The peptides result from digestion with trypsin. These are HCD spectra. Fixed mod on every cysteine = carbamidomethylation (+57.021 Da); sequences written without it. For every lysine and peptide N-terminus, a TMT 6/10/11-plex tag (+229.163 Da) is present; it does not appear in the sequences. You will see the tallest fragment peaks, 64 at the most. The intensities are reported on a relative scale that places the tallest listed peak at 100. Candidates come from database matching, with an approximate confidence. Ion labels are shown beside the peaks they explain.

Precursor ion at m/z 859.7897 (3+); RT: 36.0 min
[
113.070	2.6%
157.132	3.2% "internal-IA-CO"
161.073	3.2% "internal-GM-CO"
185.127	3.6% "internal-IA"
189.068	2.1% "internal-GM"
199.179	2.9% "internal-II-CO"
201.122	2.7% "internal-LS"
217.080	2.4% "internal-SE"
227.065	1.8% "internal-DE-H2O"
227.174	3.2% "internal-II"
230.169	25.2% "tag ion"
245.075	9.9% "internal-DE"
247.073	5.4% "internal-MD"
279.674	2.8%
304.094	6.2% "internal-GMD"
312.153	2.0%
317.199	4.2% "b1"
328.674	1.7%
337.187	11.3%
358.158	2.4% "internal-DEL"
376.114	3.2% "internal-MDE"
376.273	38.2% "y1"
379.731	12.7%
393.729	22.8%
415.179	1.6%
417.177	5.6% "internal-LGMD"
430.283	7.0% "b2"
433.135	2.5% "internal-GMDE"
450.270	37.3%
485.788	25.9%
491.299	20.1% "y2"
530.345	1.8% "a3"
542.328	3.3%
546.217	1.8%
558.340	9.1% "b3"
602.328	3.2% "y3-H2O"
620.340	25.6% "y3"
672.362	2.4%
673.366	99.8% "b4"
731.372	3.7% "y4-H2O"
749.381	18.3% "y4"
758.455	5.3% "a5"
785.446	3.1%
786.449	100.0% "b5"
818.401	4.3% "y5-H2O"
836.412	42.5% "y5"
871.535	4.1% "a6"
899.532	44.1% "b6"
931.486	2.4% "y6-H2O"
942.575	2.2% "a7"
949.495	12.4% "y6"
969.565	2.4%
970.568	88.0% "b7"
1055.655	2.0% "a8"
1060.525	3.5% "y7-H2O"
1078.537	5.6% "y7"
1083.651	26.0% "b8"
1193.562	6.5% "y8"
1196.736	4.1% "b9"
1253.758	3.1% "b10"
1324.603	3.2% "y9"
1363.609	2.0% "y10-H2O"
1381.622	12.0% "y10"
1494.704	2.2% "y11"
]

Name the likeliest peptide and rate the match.
SLQDIIAILGMDELSEEDK, 0.99

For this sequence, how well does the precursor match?
The deviation from the calculated m/z of 859.7960 is -7.3 ppm.